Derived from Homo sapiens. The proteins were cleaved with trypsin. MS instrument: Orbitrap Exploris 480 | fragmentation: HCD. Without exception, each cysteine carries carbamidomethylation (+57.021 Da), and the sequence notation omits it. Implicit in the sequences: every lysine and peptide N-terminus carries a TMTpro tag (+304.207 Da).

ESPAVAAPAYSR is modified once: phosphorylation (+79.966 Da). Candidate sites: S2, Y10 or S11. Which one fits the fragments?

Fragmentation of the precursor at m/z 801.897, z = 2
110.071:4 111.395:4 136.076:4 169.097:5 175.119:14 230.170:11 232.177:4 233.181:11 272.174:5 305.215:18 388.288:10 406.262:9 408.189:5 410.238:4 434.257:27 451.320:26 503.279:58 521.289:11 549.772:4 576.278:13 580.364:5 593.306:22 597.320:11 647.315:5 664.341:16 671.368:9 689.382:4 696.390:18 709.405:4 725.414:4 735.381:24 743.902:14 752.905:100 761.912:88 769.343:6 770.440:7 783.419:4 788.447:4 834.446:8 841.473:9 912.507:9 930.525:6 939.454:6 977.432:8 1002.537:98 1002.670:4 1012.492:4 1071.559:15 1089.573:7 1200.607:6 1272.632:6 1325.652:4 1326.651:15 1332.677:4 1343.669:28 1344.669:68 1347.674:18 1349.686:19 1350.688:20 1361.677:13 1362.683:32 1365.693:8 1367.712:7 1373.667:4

Localized to S2: ES[Phospho]PAVAAPAYSR. Ion(s) y5 at 593.306, y7 at 735.381 and y10 at 1002.537: match for S2, no match for Y10. Agreement with y5 at 593.306, y7 at 735.381 and y10 at 1002.537 is found for S2 but not for S11.

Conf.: high, 99%
Annotated peaks: 136.076: Y immonium, 169.097: PA internal, 175.119: y1, 305.215: cleaved tag, 406.262: a1, 408.189: y3-NH3, 410.238: PAVAA internal, 434.257: b1, 503.279: b2-H3PO4, 576.278: y5-NH3, 593.306: y5, 647.315: y6-NH3, 664.341: y6, 671.368: b4-H3PO4, 735.381: y7, 752.905: precursor-H3PO4^2, 769.343: b4, 770.440: b5-H3PO4, 834.446: y8, 841.473: b6-H3PO4, 912.507: b7-H3PO4, 939.454: b6, 1002.537: y10, 1071.559: y11-H3PO4